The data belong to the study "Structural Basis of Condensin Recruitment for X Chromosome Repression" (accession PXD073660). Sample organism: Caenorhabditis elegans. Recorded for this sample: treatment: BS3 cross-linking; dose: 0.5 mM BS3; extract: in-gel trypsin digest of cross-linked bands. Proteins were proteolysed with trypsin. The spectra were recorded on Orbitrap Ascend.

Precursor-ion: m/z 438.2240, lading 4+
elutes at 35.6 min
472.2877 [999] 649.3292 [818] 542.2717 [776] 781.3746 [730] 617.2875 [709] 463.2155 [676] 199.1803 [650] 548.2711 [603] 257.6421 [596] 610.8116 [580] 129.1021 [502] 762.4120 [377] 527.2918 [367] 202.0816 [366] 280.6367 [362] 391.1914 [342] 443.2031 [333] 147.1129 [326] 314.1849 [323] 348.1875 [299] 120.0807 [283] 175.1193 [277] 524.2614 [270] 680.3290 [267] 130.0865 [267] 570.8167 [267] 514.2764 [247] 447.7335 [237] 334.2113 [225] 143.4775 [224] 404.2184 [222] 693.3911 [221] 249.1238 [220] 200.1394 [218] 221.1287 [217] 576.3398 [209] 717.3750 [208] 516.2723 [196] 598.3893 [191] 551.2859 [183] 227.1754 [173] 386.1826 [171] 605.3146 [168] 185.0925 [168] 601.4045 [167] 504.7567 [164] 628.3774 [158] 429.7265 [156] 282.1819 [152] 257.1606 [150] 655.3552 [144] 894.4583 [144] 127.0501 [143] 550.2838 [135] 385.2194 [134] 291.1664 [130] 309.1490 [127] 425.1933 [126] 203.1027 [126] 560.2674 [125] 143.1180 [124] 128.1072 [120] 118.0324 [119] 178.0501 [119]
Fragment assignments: 147.11: y1 +K; 551.29: y4 +M[+15.9949]KE; 680.33: y5 +E; 781.37: y6 +T; 391.19: y6^2; 894.46: y7 +I; 447.73: y7^2; 504.76: y8^2 +N; 548.27: y9^2 +S; 550.28: y14^3; 249.12: b2 +TF; 386.18: b3 +H; 443.20: b4 +G; 542.27: b5 +V; 655.36: b6 +I; 129.10: y1-H2O; 130.09: y1-NH3; 717.38: y6-CH4SO; 516.27: y9-CH4SO^2; 425.19: b4-H2O; 524.26: b5-H2O; 221.13: a2; 514.28: a5; 120.08: immonium F
ID: TFHGVISNITEM[+15.9949]KEK
Probability: 90%
Mods: oxidation on M12; Chemical formula: C76H124N20O25S; Bond coverage: 12 of 14; Taxon: Caenorhabditis elegans; Precursor neutral mass: 1748.867 Da; Termini: one end was not made by the enzyme